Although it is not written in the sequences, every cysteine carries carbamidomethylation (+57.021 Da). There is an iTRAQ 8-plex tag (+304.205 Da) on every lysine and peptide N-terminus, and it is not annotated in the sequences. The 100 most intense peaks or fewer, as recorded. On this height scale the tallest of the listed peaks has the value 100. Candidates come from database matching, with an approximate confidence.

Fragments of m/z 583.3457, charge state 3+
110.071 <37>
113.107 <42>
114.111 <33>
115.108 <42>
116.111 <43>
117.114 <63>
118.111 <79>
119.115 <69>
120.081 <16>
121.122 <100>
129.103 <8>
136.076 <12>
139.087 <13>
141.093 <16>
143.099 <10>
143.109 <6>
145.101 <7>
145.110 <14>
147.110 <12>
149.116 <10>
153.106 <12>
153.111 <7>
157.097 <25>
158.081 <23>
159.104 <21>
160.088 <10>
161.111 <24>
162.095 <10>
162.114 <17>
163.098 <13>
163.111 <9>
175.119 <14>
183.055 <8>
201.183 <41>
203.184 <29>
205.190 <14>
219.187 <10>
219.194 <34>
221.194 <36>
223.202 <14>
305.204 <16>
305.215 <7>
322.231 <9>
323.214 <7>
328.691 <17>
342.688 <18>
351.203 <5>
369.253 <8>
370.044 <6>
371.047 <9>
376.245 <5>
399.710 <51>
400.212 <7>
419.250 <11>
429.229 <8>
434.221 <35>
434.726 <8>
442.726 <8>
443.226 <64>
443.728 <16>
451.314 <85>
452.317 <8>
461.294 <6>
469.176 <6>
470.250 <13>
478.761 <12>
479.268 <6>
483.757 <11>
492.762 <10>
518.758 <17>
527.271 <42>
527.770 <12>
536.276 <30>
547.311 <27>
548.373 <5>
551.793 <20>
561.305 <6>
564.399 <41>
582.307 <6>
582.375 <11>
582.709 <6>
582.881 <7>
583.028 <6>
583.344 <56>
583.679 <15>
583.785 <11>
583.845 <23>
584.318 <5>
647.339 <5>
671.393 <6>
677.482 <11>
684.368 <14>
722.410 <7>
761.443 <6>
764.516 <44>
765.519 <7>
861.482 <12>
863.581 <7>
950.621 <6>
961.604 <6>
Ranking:
#1 NQHNSVSLIK - secure
Precursor error: -2.8 ppm
Bond coverage: 9 of 9
Residues the ladder does not order: none
Labelled peaks: immonium H 110.071, reporter 113.107, reporter 114.111, reporter 115.108, reporter 116.111, reporter 117.114, reporter 118.111, reporter 119.115, reporter 121.122, tag ion 305.215, b3^2+ 342.688, b4^2+ 399.710, b4^2+ iso1 400.212, b1 419.250, b5-18^2+ 434.221, b5-18^2+ iso1 434.726, b5^2+ 443.226, b5^2+ iso1 443.728, y1 451.314, y1 iso1 452.317, b6-18^2+ 483.757, b6^2+ 492.762, b7-18^2+ 527.271, b7-18^2+ iso1 527.770, b7^2+ 536.276, b2 547.311, y2 564.399, parent^3+ 583.344, parent^3+ iso1 583.679, y3 677.482, b3 684.368, y4 764.516, y4 iso1 765.519, y5 863.581, y6 950.621

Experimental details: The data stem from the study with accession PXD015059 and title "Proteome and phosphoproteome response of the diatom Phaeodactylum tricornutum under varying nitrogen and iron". Organism of origin: Phaeodactylum tricornutum. The sample: material: cells; fraction: fraction 1. The experiment used LTQ Orbitrap Velos as its mass spectrometer.